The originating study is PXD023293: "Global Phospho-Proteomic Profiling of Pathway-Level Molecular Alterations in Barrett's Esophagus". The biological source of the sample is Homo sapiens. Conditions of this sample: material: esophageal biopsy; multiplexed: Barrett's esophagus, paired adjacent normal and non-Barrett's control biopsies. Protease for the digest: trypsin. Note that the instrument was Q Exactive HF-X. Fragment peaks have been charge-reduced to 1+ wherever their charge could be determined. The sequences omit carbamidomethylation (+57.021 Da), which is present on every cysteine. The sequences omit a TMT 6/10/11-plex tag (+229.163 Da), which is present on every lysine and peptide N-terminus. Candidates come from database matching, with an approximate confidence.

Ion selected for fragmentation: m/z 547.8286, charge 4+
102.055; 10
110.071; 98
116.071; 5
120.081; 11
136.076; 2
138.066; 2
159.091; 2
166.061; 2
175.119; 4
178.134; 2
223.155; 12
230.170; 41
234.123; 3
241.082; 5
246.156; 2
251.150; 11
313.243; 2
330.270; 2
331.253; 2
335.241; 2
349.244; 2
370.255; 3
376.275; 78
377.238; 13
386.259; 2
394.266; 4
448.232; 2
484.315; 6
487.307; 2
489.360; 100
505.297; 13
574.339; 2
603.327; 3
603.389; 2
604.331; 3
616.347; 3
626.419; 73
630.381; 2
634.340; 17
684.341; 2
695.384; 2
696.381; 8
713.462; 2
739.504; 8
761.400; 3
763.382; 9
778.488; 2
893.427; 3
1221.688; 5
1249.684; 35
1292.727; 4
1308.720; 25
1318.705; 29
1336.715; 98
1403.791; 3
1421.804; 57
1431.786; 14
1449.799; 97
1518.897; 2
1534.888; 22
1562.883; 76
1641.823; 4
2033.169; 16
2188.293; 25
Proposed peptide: FQEEEKSLLHLK
Conf.: firm, 99%
Mods: only the fixed ones | Elemental formula: C92[13C]12H169N20[15N]3O27 | Calculated mass: 2187.2872 Da | Precursor error: -0.9 ppm | Cleavages seen: 10 of 11 | Protein match: Serum paraoxonase/arylesterase 1 (PON1, P27169) | Protein's organism: Homo sapiens
Matched peaks: 102.055 immonium E, 110.071 immonium H, 120.081 immonium F, 223.155 internal LH-CO, 230.170 cleaved tag, 251.150 internal LH, 349.244 a1, 370.255 y4++, 376.275 y1, 377.238 b1, 487.307 internal EK, 489.360 y2, 505.297 b2, 574.339 internal EKS, 616.347 internal EEK, 626.419 y3, 634.340 b3, 713.462 y8++, 739.504 y4, 763.382 b4, 1221.688 a6, 1249.684 b6, 1308.720 a7, 1318.705 b7-H2O, 1336.715 b7, 1421.804 a8, 1431.786 b8-H2O, 1449.799 b8, 1534.888 a9, 1562.883 b9, 2188.293 parent